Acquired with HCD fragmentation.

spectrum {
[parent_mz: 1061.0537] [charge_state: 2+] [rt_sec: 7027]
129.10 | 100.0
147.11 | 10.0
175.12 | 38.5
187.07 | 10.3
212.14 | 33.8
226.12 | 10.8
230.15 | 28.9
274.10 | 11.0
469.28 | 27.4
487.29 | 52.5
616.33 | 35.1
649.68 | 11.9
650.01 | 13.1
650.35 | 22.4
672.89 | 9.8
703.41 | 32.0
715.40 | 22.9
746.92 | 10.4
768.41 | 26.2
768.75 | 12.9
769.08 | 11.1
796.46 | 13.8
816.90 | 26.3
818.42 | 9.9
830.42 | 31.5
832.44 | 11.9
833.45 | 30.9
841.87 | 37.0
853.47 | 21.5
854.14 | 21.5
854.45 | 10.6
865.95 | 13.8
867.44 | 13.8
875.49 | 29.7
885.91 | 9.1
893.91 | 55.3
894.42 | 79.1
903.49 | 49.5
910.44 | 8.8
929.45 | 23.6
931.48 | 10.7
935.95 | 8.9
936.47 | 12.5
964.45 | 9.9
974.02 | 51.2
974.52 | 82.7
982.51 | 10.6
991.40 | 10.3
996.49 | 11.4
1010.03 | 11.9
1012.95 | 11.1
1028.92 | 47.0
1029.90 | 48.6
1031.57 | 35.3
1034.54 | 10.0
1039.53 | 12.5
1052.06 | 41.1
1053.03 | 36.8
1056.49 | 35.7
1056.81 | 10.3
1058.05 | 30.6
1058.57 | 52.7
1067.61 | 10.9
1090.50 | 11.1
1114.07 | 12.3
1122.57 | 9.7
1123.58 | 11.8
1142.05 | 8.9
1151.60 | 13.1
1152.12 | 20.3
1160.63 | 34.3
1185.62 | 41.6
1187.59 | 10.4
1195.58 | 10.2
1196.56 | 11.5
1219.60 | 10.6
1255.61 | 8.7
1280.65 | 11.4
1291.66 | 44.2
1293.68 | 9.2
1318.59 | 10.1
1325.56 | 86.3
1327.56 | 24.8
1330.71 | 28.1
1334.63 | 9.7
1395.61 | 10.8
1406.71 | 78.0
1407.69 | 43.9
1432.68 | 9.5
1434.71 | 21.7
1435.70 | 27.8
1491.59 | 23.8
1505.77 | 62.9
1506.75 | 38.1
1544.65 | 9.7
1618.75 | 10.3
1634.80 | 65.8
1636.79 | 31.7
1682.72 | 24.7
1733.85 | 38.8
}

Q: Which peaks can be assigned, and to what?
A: y1 = 175.12; y6 = 703.41; y7 = 832.44; y8 = 903.49; y9 = 1031.57; y10 = 1160.63; y11 = 1291.66; y12 = 1406.71; y13 = 1505.77; y14 = 1634.80; y15 = 1733.85; y15^2+ = 867.44; y16^2+ = 931.48; b5 = 487.29; b6 = 616.33; b7 = 715.40; b8 = 830.42; b10 = 1090.50; b5-H2O = 469.28; precursor-H2O^2+ = 1052.06

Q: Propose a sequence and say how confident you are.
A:
- ASTKVEVDMEKAESLQVTR (confidence 99%)

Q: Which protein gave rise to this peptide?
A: Vesicle-fusing ATPase (NSF, P46459), residues 459 to 477.